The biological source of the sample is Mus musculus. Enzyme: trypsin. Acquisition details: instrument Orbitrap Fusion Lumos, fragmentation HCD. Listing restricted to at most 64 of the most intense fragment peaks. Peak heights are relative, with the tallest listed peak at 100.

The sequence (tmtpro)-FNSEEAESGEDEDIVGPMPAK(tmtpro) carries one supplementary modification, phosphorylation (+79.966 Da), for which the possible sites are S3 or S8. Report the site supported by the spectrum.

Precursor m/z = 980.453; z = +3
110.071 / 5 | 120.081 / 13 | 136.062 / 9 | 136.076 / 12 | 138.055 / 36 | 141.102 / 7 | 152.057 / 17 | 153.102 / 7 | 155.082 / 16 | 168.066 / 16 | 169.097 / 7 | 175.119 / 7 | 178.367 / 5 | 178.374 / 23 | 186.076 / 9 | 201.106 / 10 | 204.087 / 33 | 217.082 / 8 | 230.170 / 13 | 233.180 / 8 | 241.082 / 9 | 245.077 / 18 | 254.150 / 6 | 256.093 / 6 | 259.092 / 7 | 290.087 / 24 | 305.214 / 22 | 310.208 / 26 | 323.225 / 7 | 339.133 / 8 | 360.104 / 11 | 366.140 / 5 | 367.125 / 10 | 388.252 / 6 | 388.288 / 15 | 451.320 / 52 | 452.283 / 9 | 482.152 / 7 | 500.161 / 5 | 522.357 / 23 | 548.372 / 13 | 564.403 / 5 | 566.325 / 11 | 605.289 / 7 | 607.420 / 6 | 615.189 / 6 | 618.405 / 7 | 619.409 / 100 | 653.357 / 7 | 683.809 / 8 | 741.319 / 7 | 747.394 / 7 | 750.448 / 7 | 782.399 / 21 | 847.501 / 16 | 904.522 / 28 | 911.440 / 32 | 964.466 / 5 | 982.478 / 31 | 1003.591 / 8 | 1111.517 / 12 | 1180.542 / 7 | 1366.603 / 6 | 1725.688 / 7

The ion evidence from b4 at 782.399, b5 at 911.440 and b6 at 982.478 matches a modified S8 and not a modification on S3. (tmtpro)-FNSEEAES(ph)GEDEDIVGPMPAK(tmtpro), with S8 as the site.

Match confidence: very strong
Ion assignments:
451.32 → y1
522.36 → y2
619.41 → y3
310.21 → y3²⁺
750.45 → y4
847.50 → y5
904.52 → y6
1003.59 → y7
452.28 → b1
566.33 → b2
653.36 → b3
782.40 → b4
911.44 → b5
982.48 → b6
1111.52 → b7
964.47 → b6-H2O
1180.54 → b8-H3PO4
1366.60 → b10-H3PO4
1725.69 → b13-H3PO4
141.10 → internal PA-CO
155.08 → internal GP
169.10 → internal PA
217.08 → internal SE
241.08 → internal EE-H2O
245.08 → internal ED
254.15 → internal VGP
259.09 → internal EE
360.10 → internal DED
120.08 → Imm-F
305.21 → cleaved tag